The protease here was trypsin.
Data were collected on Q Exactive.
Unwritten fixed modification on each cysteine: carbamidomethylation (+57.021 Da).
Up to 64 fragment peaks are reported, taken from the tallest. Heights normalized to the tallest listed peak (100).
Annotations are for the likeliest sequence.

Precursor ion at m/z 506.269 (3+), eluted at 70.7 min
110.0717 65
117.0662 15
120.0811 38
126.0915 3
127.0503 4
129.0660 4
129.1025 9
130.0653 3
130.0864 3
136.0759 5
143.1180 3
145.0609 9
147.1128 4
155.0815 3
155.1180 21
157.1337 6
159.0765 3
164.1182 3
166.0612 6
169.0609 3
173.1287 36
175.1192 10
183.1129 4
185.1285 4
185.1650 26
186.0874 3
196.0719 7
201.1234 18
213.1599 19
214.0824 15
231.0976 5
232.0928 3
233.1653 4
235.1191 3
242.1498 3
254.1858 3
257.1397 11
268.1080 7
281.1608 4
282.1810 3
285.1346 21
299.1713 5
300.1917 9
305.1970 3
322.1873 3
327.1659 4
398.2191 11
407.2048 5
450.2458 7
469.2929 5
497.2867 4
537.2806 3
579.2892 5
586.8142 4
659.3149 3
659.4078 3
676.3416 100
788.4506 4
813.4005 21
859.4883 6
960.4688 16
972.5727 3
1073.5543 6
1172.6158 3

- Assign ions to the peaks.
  [(110.0717, "imm(H)"), (117.0662, "a2"), (120.0811, "imm(F)"), (127.0503, "b2-H2O"), (145.0609, "b2"), (173.1287, "int. SI-CO"), (175.1192, "y1"), (183.1129, "int. SI-H2O"), (185.1650, "int. IV-CO"), (201.1234, "int. SI"), (213.1599, "int. IV"), (214.0824, "b3-H2O"), (232.0928, "b3"), (235.1191, "int. HP"), (257.1397, "int. FH-CO"), (282.1810, "int. SIV-H2O"), (285.1346, "int. FH"), (300.1917, "int. SIV"), (322.1873, "y2"), (327.1659, "b4-H2O"), (398.2191, "int. LFH"), (407.2048, "y6++"), (450.2458, "y3"), (497.2867, "int. VLFH"), (537.2806, "y8++"), (579.2892, "y4"), (586.8142, "y9++"), (659.3149, "y5-NH3"), (676.3416, "y5"), (813.4005, "y6"), (960.4688, "y7"), (1073.5543, "y8"), (1172.6158, "y9")]

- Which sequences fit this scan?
  GSSIVLFHPEQFR (99%)

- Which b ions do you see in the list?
  b2 and b3.